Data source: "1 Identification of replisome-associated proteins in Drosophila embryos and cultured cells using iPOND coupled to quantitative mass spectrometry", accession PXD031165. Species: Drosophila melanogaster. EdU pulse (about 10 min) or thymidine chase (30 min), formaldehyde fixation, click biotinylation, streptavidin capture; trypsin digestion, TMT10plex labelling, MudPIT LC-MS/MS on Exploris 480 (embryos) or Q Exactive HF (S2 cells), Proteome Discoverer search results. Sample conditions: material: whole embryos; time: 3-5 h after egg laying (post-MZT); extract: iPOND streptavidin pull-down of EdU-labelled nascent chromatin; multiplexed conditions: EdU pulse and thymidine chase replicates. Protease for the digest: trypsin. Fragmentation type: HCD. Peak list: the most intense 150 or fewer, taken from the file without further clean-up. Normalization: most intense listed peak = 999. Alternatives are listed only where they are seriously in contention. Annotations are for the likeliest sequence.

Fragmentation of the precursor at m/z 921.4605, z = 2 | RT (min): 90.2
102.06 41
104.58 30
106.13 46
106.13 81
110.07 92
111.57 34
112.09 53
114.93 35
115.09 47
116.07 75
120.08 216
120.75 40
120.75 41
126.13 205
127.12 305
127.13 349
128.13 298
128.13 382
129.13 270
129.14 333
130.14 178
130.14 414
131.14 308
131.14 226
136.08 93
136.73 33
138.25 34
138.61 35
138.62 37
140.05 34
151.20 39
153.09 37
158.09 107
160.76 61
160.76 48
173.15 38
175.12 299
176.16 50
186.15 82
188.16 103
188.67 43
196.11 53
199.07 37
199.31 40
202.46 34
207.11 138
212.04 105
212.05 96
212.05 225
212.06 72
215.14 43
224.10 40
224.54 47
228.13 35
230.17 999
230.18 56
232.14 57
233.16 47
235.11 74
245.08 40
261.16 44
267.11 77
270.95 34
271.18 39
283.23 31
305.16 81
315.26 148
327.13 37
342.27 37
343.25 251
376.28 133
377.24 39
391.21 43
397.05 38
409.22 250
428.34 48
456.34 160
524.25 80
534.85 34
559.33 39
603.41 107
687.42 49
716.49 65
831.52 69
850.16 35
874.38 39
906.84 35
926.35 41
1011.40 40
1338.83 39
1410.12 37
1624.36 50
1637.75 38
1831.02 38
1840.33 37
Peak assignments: y1 +R at 175.12, y3 +SF at 409.22, y4 +D at 524.25, y8 at 1011.40, b1 +(+229.16)-L at 343.25, b2 +L at 456.34, b3 +F at 603.41, b4 +L at 716.49, b5 +D at 831.52, y1-NH3 at 158.09, y2-NH3 at 305.16, y3-H2O at 391.21, a1 at 315.26, a2 at 428.34, imm. E at 102.06, imm. R-NH3 at 112.09, imm. F at 120.08, cleaved tag at 230.17, reporter ion at 126.13, reporter ion at 127.12, reporter ion at 127.13, reporter ion at 128.13, reporter ion at 128.13, reporter ion at 129.13, reporter ion at 129.14, reporter ion at 130.14, reporter ion at 130.14, reporter ion at 131.14, reporter ion at 131.14
Sequence: (+229.16)-LLFLDEENDDSFR
Estimated probability: 0.99
Chemical formula: C79[13C]4H125N18[15N]O28 | Theoretical neutral mass: 1840.9046 Da | Precursor error: +1.0 ppm | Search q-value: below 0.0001 | Source protein: LD38689p (TTLL12, Q7JVG6) | Position in protein: 608-620 | Organism: Drosophila melanogaster | Measured neutral mass: 1840.906 Da | Residues whose order the peaks leave open: E6-D9, S11-F12